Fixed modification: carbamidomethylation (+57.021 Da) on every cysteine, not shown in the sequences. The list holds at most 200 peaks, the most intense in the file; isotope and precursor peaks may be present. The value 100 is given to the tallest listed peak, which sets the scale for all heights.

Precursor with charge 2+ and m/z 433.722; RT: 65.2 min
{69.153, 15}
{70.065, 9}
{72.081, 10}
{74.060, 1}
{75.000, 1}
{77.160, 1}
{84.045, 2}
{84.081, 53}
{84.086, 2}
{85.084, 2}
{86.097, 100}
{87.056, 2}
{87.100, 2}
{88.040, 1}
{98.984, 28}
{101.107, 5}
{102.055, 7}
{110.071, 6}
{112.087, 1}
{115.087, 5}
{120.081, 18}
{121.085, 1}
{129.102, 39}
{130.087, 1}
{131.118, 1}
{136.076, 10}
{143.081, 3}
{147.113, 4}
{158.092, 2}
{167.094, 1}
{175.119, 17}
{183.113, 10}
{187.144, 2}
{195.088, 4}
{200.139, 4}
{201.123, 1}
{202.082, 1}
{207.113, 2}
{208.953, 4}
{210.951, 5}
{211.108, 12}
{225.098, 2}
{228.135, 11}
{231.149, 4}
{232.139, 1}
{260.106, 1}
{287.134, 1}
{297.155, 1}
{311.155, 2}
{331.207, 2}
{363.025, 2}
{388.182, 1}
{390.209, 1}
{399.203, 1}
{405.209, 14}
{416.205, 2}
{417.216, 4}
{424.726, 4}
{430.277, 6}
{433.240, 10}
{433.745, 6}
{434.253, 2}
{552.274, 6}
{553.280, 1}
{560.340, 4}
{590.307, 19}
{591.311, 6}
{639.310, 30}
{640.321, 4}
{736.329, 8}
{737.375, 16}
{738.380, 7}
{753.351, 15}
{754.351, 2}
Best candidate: LNSFTER (prob. 0.99)
Modified residues: none
Chemical formula: C37H59N11O13
Theoretical neutral mass: 865.4294 Da
Intensity explained: 44%
Source protein: Cytochrome b-c1 complex subunit 1, mitochondrial (ucr-1, P98080)
Precursor neutral mass: 865.429 Da
Order not fixed by the main ion series: T5-E6
Assignments:
T immonium	74.060
E-H2O immonium	84.045
L/I immonium	86.097
N immonium	87.056
L/I immonium iso1	87.100
E immonium	102.055
R-NH3 immonium	112.087
F immonium	120.081
F immonium iso1	121.085
y1-NH3	158.092
y1	175.119
a2	200.139
internal-NS	202.082
b2-NH3	211.108
b2	228.135
y2-NH3	287.134
b3-H2O	297.155
y5-H2O 2+	311.155
y3-NH3	388.182
y3	405.209
y4	552.274
y4 iso1	553.280
y5	639.310
y6-NH3	736.329
y6	753.351
y6 iso1	754.351

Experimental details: Organism: Caenorhabditis elegans. Conditions of this sample: material: whole animals, neuronal proteins labelled by TurboID; genotype: pkc-1(nj3) loss of function; pan-neuronal TurboID; time: young adult; extract: streptavidin-enriched proteins, total peptides. The enzyme used for digestion was trypsin. Data were collected with HCD fragmentation on Q Exactive HF.